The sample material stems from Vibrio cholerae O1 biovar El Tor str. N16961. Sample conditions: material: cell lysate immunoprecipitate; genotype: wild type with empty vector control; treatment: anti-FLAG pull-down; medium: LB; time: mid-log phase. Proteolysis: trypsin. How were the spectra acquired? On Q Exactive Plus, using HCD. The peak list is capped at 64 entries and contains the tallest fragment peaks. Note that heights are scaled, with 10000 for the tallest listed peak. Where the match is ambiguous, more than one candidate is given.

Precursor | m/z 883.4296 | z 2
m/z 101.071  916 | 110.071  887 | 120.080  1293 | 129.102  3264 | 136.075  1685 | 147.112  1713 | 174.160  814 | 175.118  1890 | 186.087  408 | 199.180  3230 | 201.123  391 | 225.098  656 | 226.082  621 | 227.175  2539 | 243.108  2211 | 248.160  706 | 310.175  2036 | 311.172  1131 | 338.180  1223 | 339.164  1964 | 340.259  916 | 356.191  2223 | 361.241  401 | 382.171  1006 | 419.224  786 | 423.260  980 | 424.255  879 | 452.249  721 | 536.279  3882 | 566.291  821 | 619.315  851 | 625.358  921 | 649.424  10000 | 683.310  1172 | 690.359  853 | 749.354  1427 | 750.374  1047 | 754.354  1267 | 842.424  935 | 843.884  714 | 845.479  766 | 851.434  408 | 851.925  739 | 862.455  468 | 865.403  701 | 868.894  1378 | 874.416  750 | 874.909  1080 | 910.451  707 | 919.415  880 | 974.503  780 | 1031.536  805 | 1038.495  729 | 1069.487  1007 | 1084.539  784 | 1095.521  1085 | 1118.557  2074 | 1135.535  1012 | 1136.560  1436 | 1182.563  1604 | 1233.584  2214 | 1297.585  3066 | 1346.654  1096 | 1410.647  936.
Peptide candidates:
  QNLLDSGGNLAM[Oxidation]PTYR - very high, 99%
Modifications: oxidation on M12 | Theoretical neutral mass: 1764.8465 Da | Explained intensity: 42% | Bonds covered: 11 of 15 | Order not shown by the fragments: Q1-N2, G8-L10, P13-T14
Peak identities: y1 (175.118); y2 (338.180); y4 (536.279); y5 (683.310); y6 (754.354); y9 (1038.495); y10 (1095.521); y11 (1182.563); y12 (1297.585); y13 (1410.647); b2 (243.108); b3 (356.191); y5-CH4SO (619.315); y6-CH4SO (690.359); y9-CH4SO (974.503); y11-CH4SO (1118.557); y12-CH4SO (1233.584); b2-H2O (225.098); b2-NH3 (226.082); b3-NH3 (339.164); b4-NH3 (452.249); b5-H2O (566.291); a1 (101.071); prec-H2O^2+ (874.416); prec-NH3^2+ (874.909); imm Y (136.075)